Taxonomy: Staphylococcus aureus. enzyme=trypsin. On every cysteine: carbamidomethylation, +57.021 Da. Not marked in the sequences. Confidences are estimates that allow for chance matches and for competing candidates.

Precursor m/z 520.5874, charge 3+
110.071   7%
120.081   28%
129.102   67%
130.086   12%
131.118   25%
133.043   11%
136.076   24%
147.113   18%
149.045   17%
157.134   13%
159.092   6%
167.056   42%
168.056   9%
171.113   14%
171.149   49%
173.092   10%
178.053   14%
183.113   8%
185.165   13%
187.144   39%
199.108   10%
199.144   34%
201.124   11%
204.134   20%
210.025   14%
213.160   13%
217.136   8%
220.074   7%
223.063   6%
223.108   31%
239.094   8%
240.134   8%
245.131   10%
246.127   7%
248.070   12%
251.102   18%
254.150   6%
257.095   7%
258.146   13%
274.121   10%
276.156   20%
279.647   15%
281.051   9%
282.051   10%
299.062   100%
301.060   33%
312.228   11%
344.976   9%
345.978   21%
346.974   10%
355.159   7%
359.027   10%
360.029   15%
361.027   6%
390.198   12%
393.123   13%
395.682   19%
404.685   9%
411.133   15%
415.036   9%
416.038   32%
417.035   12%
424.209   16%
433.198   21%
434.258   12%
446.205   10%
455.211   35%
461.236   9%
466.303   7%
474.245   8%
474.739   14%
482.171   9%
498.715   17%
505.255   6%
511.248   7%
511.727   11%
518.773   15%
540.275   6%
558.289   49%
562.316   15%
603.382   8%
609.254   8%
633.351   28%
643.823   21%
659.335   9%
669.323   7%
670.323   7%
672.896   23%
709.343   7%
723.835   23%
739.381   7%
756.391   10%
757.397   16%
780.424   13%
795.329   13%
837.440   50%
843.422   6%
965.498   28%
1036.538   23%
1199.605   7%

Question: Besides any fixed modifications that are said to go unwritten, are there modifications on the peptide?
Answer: None.

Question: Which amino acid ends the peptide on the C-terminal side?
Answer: Residue: lysine (K).

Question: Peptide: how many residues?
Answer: Peptide length = 13 residues.

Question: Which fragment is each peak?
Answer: y1 (147.113); y3 (434.258); y4 (562.316); y5 (633.351); y6 (780.424); y7 (837.440); y8 (965.498); y9 (1036.538); y9 2+ (518.773); y10 (1199.605); y11 2+ (643.823); y12 2+ (723.835); b2 (274.121); y1-H2O (129.102); y1-NH3 (130.086); y8-NH3 2+ (474.739); a2 (246.127); int(CSY-H2O) (393.123); int(CSY) (411.133); int(CSYA) (482.171); imm F (120.081); imm C(cam) (133.043); imm Y (136.076)

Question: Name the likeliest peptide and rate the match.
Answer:
#1 ICSYAQGFAQMRK, 0.99
Probably co-isolated: VVLVTAMSPTPAGEGK/3 at m/z 519.62, with b2 (199.144); y2 (204.134); b3 (312.228); y4 (390.198); y5 (461.236); y6 (558.289); y7 (659.335); y8 (756.391); y9 (843.422)